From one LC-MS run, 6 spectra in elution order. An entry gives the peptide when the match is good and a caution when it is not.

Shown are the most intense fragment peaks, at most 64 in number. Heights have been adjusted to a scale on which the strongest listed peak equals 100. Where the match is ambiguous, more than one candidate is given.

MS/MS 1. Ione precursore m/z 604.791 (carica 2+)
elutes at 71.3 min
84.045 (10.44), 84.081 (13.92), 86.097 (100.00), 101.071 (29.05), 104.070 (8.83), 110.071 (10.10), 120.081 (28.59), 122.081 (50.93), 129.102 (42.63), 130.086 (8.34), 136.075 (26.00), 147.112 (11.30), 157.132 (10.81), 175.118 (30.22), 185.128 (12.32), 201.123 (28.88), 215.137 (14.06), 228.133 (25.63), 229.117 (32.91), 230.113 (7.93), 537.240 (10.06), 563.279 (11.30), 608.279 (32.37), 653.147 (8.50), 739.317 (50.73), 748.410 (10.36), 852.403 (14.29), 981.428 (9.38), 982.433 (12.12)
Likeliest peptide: GAVEIMASTC[+71.0371]R
Estimated confidence: fair
Precursor neutral mass: 1207.567 Da
Identified fragments: 175.118: y1; 537.240: y4; 608.279: y5; 739.317: y6; 852.403: y7; 228.133: b3; 101.071: a2; 201.123: int(VE-CO); 229.117: int(VE); 84.045: imm. E-H2O; 86.097: imm. L/I

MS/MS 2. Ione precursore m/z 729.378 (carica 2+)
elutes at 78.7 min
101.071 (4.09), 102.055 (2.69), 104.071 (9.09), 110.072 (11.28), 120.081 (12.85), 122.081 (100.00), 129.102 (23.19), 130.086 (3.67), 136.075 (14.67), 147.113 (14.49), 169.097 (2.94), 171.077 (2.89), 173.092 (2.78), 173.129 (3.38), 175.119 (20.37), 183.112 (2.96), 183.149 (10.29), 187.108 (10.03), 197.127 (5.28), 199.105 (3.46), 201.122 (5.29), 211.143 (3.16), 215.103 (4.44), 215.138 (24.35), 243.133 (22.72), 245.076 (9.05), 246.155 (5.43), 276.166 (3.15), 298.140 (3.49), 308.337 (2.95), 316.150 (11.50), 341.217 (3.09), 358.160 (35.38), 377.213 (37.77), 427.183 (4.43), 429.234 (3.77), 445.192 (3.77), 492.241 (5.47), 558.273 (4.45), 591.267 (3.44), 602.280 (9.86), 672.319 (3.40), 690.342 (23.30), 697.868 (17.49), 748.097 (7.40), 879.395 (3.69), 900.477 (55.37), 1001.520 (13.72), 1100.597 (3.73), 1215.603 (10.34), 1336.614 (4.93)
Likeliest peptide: none found
Precursor neutral mass: 1456.741 Da

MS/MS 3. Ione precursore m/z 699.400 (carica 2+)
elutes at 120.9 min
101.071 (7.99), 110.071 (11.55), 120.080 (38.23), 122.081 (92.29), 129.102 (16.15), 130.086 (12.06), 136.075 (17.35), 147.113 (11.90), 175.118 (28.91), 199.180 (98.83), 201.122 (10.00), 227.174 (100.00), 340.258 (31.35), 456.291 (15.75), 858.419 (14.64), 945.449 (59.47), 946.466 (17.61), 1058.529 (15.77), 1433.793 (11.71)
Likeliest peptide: LILISNNC[+71.0371]PALR
Estimated confidence: fair
Precursor neutral mass: 1396.785 Da
Identified fragments: 175.118: y1; 456.291: y4; 858.419: y7; 945.449: y8; 1058.529: y9; 227.174: b2; 340.258: b3; 199.180: a2; 201.122: int(IS)

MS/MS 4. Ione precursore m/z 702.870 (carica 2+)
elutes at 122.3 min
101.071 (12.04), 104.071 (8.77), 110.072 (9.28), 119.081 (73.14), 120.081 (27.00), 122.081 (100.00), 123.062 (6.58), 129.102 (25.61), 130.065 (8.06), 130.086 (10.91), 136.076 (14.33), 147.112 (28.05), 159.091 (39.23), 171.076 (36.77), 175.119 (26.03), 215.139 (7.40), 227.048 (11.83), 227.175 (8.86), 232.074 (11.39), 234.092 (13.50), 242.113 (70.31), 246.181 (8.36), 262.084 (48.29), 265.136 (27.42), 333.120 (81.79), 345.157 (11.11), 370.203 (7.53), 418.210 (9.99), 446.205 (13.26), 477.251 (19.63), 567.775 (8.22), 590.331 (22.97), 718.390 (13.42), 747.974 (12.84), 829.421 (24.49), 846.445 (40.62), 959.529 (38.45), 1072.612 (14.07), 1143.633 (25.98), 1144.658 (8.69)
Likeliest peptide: TC[+57.0215]ALVQQIC[+71.0371]AVK
Estimated confidence: speculative
Precursor neutral mass: 1403.725 Da
Identified fragments: 147.112: y1; 246.181: y2; 959.529: y8; 1072.612: y9; 262.084: b2; 333.120: b3; 446.205: b4; 129.102: y1-H2O; 130.086: y1-NH3; 234.092: a2; 418.210: a4; 345.157: int(C[+57.0215]AL); 101.071: imm. Q

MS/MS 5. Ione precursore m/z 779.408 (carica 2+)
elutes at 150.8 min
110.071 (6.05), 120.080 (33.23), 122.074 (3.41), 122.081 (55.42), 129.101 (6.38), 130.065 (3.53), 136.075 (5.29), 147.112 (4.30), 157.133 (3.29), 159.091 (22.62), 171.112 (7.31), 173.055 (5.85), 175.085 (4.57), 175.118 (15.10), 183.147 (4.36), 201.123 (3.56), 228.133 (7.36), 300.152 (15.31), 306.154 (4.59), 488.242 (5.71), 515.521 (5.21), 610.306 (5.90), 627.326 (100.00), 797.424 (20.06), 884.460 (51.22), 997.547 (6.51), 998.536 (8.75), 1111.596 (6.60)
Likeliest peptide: LGEFNLSGIPPM[+15.9949]PR[+14.0157]
Estimated confidence: tentative
Competing matches: LGEFNLSGIP[+15.9949]PMPR[+14.0157] (speculative); LGEFNLSGIPP[+15.9949]MPR[+14.0157] (speculative); LGEFNLSGIPPMP[+15.9949]R[+14.0157] (speculative)
These differ only in where the modification sits.
Precursor neutral mass: 1556.801 Da
Identified fragments, assuming the first: 627.326: y5; 797.424: y7; 884.460: y8; 997.547: y9; 1111.596: y10; 171.112: b2; 300.152: b3; 610.306: y5-NH3; 201.123: int(LS); 228.133: int(NL); 120.080: imm. F

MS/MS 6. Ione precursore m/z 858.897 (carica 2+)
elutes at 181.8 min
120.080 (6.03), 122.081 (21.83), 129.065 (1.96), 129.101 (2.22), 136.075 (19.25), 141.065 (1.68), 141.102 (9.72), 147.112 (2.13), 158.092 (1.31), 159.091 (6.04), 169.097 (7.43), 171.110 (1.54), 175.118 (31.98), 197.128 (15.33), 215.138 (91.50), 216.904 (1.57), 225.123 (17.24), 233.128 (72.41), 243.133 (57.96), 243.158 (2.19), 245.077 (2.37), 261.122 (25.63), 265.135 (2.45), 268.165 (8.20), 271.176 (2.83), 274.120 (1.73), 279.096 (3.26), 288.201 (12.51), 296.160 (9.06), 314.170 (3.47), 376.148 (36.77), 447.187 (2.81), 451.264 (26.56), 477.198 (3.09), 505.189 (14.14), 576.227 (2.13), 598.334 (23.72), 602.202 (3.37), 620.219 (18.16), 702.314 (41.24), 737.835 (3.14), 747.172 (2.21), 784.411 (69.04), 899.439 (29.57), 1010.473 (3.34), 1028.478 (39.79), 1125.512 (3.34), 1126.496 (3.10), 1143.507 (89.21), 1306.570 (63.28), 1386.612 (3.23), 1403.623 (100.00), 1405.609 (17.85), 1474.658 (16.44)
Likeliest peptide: ELAPYDP[+15.9949]DWYYIR
Estimated confidence: speculative
Competing matches: ELAPYDPDW[+15.9949]YYIR (speculative)
These differ only in where the modification sits.
Precursor neutral mass: 1715.779 Da
Identified fragments, assuming the first: 175.118: y1; 288.201: y2; 451.264: y3; 1028.478: y7; 1143.507: y8; 1306.570: y9; 1403.623: y10; 702.314: y10 2+; 1474.658: y11; 737.835: y11 2+; 243.133: b2; 314.170: b3; 158.092: y1-NH3; 271.176: y2-NH3; 1010.473: y7-H2O; 225.123: b2-H2O; 296.160: b3-H2O; 215.138: a2; 141.102: int(AP-CO); 169.097: int(AP); 233.128: int(PY-CO); 261.122: int(PY); 279.096: int(YD); 376.148: int(PYD); 447.187: int(APYD); 136.075: imm. Y; 159.091: imm. W

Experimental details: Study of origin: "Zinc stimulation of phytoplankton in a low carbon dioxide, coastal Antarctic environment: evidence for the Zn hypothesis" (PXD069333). Sample conditions: organism: marine phytoplankton community (marine metagenome); material: seawater particulate biomass on GFF filter; setting: coastal Antarctic surface ocean, shipboard incubation; treatment: iron. Digestion of the proteins employed trypsin. MS/MS acquired on Orbitrap Fusion.